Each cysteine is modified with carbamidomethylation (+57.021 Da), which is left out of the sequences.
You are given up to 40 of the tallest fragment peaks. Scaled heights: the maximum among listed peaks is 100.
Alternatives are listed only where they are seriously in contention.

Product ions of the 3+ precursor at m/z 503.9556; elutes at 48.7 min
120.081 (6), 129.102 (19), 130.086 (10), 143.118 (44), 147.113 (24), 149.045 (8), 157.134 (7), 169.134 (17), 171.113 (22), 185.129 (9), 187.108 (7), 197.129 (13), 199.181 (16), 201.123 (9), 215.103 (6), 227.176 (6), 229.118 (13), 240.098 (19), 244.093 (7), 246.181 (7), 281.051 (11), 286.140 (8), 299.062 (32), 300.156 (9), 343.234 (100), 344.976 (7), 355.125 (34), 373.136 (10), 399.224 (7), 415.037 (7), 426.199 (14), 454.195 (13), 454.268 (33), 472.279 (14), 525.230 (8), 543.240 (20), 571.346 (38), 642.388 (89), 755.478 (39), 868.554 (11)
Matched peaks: 147.113 (y1); 246.181 (y2); 343.234 (y3); 472.279 (y4); 571.346 (y5); 642.388 (y6); 868.554 (y8); 171.113 (b2); 300.156 (b3); 543.240 (b5); 129.102 (y1-H2O); 130.086 (y1-NH3); 454.268 (y4-H2O); 525.230 (b5-H2O); 143.118 (a2); 157.134 (int(IA-CO)); 169.134 (int(PV-CO)); 185.129 (int(IA)); 187.108 (int(DV-CO)); 197.129 (int(PV)); 199.181 (int(LI-CO)); 201.123 (int(VE-CO)); 215.103 (int(DV)); 227.176 (int(LI)); 229.118 (int(VE)); 244.093 (int(QD)); 355.125 (int(EQD-H2O)); 373.136 (int(EQD))
Suggested sequence: AVEQDVLIAVEPVK
ID confidence: confident, 99%
Theoretical neutral mass: 1508.8450 Da; Precursor error: -0.0 ppm; Explained intensity: 78%; Precursor neutral mass: 1508.845 Da; Order not shown by the fragments: A1-V2, Q4-D5

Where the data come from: Material from Homo sapiens was analysed. Fragmentation used: HCD.